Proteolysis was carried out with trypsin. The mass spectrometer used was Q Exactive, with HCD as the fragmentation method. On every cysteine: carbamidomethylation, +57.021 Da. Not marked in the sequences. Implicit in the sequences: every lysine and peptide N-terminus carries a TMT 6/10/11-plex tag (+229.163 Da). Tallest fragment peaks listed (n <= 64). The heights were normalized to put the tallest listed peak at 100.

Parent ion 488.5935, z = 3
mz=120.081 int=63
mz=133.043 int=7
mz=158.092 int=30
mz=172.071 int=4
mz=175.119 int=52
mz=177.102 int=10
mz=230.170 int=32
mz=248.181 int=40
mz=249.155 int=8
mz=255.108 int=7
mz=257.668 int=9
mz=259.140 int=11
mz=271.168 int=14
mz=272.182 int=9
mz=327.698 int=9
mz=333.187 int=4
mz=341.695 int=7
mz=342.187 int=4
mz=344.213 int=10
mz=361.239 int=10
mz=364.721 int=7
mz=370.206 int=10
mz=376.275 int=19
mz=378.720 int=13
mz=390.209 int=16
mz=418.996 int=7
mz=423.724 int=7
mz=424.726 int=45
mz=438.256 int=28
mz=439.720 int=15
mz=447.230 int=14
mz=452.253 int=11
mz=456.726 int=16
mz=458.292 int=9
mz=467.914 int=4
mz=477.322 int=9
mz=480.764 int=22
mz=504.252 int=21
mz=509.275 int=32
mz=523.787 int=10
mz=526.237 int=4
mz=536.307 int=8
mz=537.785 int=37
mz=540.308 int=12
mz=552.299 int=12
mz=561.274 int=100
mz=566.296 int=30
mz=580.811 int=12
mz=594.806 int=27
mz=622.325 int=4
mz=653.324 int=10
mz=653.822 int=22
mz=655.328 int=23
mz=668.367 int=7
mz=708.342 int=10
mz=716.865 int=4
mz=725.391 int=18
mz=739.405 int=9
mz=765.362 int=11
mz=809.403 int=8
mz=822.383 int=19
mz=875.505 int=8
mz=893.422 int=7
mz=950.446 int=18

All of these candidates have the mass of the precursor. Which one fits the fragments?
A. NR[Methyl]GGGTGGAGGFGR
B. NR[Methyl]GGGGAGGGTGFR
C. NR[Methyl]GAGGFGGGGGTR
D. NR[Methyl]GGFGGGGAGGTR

C. b and y ions with a match: 5 for A, 5 for B, 20 for C and 10 for D.

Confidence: highly likely, 90%
Fragment ions:
  175.119 y1
  333.187 y3
  390.209 y4
  447.230 y5
  504.252 y6
  561.274 y7
  708.342 y8
  765.362 y9
  822.383 y10
  893.422 y11
  950.446 y12
  344.213 b1
  257.668 b2(2+)
  378.720 b6(2+)
  452.253 b7(2+)
  480.764 b8(2+)
  509.275 b9(2+)
  537.785 b10(2+)
  566.296 b11(2+)
  594.806 b12(2+)
  158.092 y1-17
  259.140 y2-17
  249.155 b2-17(2+)
  341.695 b5-17(2+)
  739.405 b6-17
  370.206 b6-17(2+)
  172.071 int GGG
  120.081 Imm-F
  230.170 cleaved tag